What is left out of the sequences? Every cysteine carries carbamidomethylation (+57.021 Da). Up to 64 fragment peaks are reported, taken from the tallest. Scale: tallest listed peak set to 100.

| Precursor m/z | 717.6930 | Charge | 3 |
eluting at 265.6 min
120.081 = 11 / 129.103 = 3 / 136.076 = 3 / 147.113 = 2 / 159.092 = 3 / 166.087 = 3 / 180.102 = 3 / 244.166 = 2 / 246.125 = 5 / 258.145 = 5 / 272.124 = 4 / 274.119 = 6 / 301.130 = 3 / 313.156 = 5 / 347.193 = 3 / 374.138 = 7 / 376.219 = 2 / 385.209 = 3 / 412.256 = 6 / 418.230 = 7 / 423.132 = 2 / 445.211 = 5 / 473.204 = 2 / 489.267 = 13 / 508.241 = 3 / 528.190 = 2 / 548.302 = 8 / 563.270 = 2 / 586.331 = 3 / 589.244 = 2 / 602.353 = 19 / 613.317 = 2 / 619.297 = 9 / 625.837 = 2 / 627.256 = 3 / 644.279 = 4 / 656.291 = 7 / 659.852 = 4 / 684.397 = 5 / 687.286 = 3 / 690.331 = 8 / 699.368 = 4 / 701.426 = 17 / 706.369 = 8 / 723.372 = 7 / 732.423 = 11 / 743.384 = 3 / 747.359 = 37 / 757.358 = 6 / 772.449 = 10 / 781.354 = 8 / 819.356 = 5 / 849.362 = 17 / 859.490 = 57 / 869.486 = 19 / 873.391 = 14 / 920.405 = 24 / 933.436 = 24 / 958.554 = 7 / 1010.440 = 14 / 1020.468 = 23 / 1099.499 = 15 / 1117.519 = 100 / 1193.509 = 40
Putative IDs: {"SWTYKDPEDAVSAVIAAAEK": "99%"}
Modifications: none
Elemental formula: C96H147N23O33
Theoretical neutral mass: 2150.0532 Da
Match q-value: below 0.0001
Measured neutral mass: 2150.057 Da
Residues the ladder does not order: S1-W2, T3-K5, P7-A10, S12-A13, A18-E19
Peak identities: [(859.490, "y9"), (1193.509, "b10"), (602.353, "y6"), (701.426, "y7"), (489.267, "y5"), (781.354, "b6"), (958.554, "y10"), (418.230, "y4"), (274.119, "b2"), (246.125, "a2"), (258.145, "y2-H2O"), (684.397, "y7-NH3"), (272.124, "int. AAE"), (159.092, "W immonium"), (136.076, "Y immonium"), (743.384, "y15²⁺"), (129.103, "y1-H2O"), (347.193, "y3"), (508.241, "int. TYKD"), (147.113, "y1")]

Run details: Organisms in this study: Homo sapiens and Toxoplasma gondii RH. The sample: strain: RH AP2XII-1 mAID / AP2XI-2 mAID; material: infected human foreskin fibroblast cells; genotype: AP2XII-1 and AP2XI-2 conditional double knockdown (auxin-inducible degron); treatment: indole-3-acetic acid (AP2 depletion); time: 48 h; medium: DMEM with 10% fetal bovine serum. The peptides come from proteins digested with trypsin. Recorded on Q Exactive HF.